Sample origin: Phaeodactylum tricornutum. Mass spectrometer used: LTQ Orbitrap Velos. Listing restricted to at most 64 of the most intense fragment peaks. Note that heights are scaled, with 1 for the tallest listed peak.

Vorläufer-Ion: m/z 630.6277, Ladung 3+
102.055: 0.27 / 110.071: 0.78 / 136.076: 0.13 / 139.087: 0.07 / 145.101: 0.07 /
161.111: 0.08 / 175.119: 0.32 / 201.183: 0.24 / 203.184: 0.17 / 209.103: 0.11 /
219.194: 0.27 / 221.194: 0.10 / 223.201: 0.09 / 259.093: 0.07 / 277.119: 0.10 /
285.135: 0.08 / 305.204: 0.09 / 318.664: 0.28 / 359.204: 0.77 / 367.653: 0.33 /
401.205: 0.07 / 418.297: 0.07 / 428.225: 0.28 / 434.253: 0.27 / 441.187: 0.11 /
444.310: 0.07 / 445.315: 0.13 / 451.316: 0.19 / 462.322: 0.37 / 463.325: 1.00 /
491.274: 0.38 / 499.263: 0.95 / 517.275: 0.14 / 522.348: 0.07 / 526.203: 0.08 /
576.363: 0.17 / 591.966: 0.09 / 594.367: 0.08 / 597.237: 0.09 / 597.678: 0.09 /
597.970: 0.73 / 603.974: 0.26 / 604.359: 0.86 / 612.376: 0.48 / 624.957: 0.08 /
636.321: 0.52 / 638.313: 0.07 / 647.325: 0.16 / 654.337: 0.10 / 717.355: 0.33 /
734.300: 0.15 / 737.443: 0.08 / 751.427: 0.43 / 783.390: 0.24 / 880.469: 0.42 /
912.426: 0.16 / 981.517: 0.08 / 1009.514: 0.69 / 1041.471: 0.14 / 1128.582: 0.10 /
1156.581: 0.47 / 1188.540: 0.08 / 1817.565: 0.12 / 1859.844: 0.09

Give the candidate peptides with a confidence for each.
1. [+304.2054]-EGLFEEFHAS[+79.9663]PSR | 0.99

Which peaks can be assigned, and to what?
y1 +R (175.119); y3 +PS (359.204); y4 +S[+79.9663] (526.203); y5 +A (597.237); y6 +H (734.300); y6^2 (367.653); y7^2 +F (441.187); b1 +[+304.2054]-E (434.253); b2 +G (491.274); b3 +L (604.359); b4 +F (751.427); b5 +E (880.469); b6 +E (1009.514); b7 +F (1156.581); b8^2 +H (647.325); y4-H3PO4 (428.225); y5-H3PO4 (499.263); y6-H3PO4 (636.321); y6-H3PO4^2 (318.664); y7-H3PO4 (783.390); y8-H3PO4 (912.426); y9-H3PO4 (1041.471); y10-H3PO4 (1188.540); b8-H2O^2 (638.313); b10-H3PO4^2 (717.355); a3 (576.363); a6 (981.517); a7 (1128.582); prec-H3PO4^3 (597.970); prec-NH3^3 (624.957); int HA (209.103); int EE (259.093); int FE (277.119); int FH (285.135); Imm-E (102.055); Imm-H (110.071)

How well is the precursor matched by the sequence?
Calc. m/z 630.6294, error -2.7 ppm.

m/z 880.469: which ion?
The m/z 880.469 peak is b5, meaning the first 5 residues (EGLFE), charge 1+.